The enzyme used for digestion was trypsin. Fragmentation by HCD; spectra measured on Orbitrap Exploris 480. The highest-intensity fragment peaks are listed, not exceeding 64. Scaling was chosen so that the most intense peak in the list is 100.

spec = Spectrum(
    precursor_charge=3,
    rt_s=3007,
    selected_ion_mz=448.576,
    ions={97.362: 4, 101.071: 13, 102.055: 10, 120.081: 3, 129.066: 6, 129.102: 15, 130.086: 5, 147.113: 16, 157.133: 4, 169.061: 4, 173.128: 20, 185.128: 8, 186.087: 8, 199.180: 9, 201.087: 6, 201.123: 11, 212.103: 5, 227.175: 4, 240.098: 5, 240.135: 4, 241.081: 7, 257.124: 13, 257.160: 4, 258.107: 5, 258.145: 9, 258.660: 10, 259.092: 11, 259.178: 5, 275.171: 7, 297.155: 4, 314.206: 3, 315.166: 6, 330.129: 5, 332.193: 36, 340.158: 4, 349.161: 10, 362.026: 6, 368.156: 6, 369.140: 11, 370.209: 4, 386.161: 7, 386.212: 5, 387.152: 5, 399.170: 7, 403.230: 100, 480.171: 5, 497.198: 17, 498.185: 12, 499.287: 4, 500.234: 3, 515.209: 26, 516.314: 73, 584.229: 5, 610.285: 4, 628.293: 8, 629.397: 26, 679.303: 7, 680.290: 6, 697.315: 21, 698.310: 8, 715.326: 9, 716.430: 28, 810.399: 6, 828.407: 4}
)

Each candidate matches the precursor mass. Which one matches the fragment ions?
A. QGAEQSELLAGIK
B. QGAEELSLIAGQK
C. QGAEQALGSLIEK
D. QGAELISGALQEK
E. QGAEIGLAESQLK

Best fit: B

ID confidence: 0.99
Annotation:
ion	m/z
a1	101.071
imm. E	102.055
internal GA	129.066
y1-H2O	129.102
y1-NH3	130.086
y1	147.113
internal IA-CO	157.133
b2-NH3	169.061
internal LS-CO	173.128
internal IA	185.128
b2	186.087
internal LI-CO	199.180
internal AE	201.087
internal LS	201.123
internal LI	227.175
b3-NH3	240.098
internal EE-H2O	241.081
b3	257.124
y2-H2O	257.160
internal GAE	258.107
y2-NH3	258.145
y5^2+	258.660
internal EE	259.092
y2	275.171
internal LSL	314.206
y3-NH3	315.166
internal AEE	330.129
y3	332.193
b4-H2O	368.156
b4-NH3	369.140
internal IAGQ	370.209
internal GAEE	387.152
y4	403.230
b5-H2O	497.198
b5-NH3	498.185
y5-NH3	499.287
b5	515.209
y5	516.314
b6-H2O	610.285
b6	628.293
y6	629.397
b7-H2O	697.315
b7	715.326
y7	716.430
b8-H2O	810.399
b8	828.407